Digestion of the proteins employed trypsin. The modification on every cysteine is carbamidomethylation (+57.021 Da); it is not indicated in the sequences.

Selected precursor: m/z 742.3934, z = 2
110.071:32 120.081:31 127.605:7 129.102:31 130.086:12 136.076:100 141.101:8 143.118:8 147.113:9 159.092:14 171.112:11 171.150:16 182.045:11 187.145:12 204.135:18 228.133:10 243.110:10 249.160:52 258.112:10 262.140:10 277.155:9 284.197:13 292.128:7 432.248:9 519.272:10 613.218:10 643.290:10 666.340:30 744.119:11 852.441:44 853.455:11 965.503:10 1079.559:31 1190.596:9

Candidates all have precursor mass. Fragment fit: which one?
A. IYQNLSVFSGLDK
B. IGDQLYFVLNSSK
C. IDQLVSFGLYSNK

A; IYQNLSVFSGLDK.

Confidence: high, 99%
Fragment annotation: 136.076 Imm-Y, 249.160 a2, 852.441 y8, 129.102 y1-H2O, 120.081 Imm-F, 1079.559 y10, 666.340 y6, 130.086 y1-NH3, 171.112 GL internal, 519.272 y5, 243.110 QN internal, 965.503 b8, 228.133 NL internal, 262.140 y2, 147.113 y1, 1190.596 y11-NH3, 432.248 y4, 277.155 b2, 143.118 GL-CO internal, 292.128 YQ internal